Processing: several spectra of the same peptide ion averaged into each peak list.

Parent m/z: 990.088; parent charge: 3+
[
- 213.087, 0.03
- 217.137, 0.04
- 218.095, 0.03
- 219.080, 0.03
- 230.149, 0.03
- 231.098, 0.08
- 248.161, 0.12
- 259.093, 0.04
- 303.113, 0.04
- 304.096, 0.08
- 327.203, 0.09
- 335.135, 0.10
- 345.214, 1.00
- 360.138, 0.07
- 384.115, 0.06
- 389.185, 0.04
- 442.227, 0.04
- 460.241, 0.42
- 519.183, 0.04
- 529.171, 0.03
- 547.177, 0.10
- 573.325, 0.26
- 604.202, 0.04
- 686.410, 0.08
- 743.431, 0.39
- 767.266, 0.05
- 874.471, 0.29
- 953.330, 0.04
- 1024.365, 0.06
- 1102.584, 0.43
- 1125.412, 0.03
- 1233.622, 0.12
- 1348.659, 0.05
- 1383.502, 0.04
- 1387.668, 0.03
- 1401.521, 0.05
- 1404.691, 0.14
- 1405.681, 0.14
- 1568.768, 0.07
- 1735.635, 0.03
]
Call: GGDGN[Deamidated]YGYN[Deamidated]AATEEYGNMIDMGILDPTK
Confidence: weak, 60%
Other candidates: GGDGN[Deamidated]YGYNAATEEYGN[Deamidated]MIDMGILDPTK (very weak, 25%); other (very weak, 15%)
These differ only in where the modification sits.
Protein match: Chaperonin GroEL (groEL, P0A6F5); Residues: 471-498; Species: Escherichia coli
Assigned peaks, assuming the first: int DP (213.087); y2-H2O+ (230.149); int TE (231.098); y2+ (248.161); int EE (259.093); int GNM (303.113); int DMG (304.096); y3-H2O+ (327.203); int YGN (335.135); y3+ (345.214); int TEE (360.138); b5-H2O+ (384.115); y4-H2O+ (442.227); y4+ (460.241); b6-H2O+ (547.177); y5+ (573.325); b7-H2O+ (604.202); y6+ (686.410); y7+ (743.431); b8-H2O+ (767.266); y8+ (874.471); b10-H2O+ (953.330); b11-H2O+ (1024.365); y10+ (1102.584); b12-H2O+ (1125.412); y11+ (1233.622); b14-H2O+ (1383.502); y13-NH3+ (1387.668); b14+ (1401.521); y13+ (1404.691); y13+ isotope (1405.681); b17+ (1735.635)

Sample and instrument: The sample was obtained from Escherichia coli. MS/MS fragmentation: HCD.